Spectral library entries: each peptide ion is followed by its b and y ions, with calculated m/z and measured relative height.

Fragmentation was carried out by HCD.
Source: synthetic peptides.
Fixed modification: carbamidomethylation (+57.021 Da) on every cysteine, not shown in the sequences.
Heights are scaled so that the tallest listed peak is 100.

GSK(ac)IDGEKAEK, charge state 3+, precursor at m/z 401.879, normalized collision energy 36
#1 145.061|36 [b(2)]
#2 147.113|64 [y(1)]
#3 238.147|5 [y(4)++]
#4 276.155|24 [y(2)]
#5 302.669|2 [y(5)++]
#6 315.166|28 [b(3)]
#7 331.179|46 [y(6)++]
#8 347.193|88 [y(3)]
#9 388.693|38 [y(7)++]
#10 428.250|2 [b(4)]
#11 445.235|20 [y(8)++]
#12 475.287|55 [y(4)]
#13 530.288|5 [y(9)++]
#14 543.277|5 [b(5)]
#15 604.330|8 [y(5)]
#16 661.352|61 [y(6)]
#17 776.378|100 [y(7)]
#18 889.463|13 [y(8)]

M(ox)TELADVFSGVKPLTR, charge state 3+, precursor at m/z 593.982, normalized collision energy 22
#1 175.119|2 [y(1)]
#2 249.090|45 [b(2)]
#3 307.703|1 [y(5)++]
#4 378.133|18 [b(3)]
#5 385.748|2 [y(7)++]
#6 429.264|3 [y(8)++]
#7 486.303|7 [y(4)]
#8 491.217|10 [b(4)]
#9 502.798|10 [y(9)++]
#10 552.332|15 [y(10)++]
#11 562.254|3 [b(5)]
#12 609.846|40 [y(11)++]
#13 614.398|2 [y(5)]
#14 645.364|96 [y(12)++]
#15 677.281|1 [b(6)]
#16 701.906|93 [y(13)++]
#17 766.428|100 [y(14)++]
#18 770.488|3 [y(7)]
#19 776.349|1 [b(7)]
#20 816.951|24 [y(15)++]
#21 857.520|3 [y(8)]
#22 1004.589|2 [y(9)]

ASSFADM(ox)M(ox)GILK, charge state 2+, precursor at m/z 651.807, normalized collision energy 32
#1 147.113|33 [y(1)]
#2 159.076|24 [b(2)]
#3 246.108|10 [b(3)]
#4 260.197|40 [y(2)]
#5 362.690|2 [y(6)++]
#6 373.281|4 [y(3)]
#7 393.177|6 [b(4)]
#8 420.204|5 [y(7)++]
#9 430.302|18 [y(4)]
#10 455.722|14 [y(8)++]
#11 464.214|3 [b(5)]
#12 529.256|20 [y(9)++]
#13 572.772|4 [y(10)++]
#14 577.338|15 [y(5)]
#15 616.289|1 [y(11)++]
#16 724.373|26 [y(6)]
#17 839.400|70 [y(7)]
#18 910.437|100 [y(8)]
#19 1057.506|20 [y(9)]
#20 1144.538|11 [y(10)]

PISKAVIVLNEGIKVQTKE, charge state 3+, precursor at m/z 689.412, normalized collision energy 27
#1 148.060|100 [y(1)]
#2 211.144|67 [b(2)]
#3 276.155|33 [y(2)]
#4 298.176|33 [b(3)]
#5 377.203|22 [y(3)]
#6 404.768|22 [b(8)++]
#7 426.271|33 [b(4)]
#8 451.769|22 [y(8)++]
#9 461.310|22 [b(9)++]
#10 497.308|22 [b(5)]
#11 505.262|11 [y(4)]
#12 518.332|11 [b(10)++]
#13 573.312|22 [y(10)++]
#14 582.853|11 [b(11)++]
#15 596.377|22 [b(6)]
#16 604.330|33 [y(5)]
#17 629.854|22 [y(11)++]
#18 679.388|11 [y(12)++]
#19 709.461|22 [b(7)]
#20 732.425|33 [y(6)]
#21 735.930|33 [y(13)++]
#22 785.464|22 [y(14)++]
#23 808.529|44 [b(8)]
#24 820.983|56 [y(15)++]
#25 845.517|22 [b(16)++]
#26 885.030|22 [y(16)++]
#27 896.041|22 [b(17)++]
#28 902.531|44 [y(8)]
#29 928.546|89 [y(17)++]
#30 1031.573|22 [y(9)]
#31 1145.616|22 [y(10)]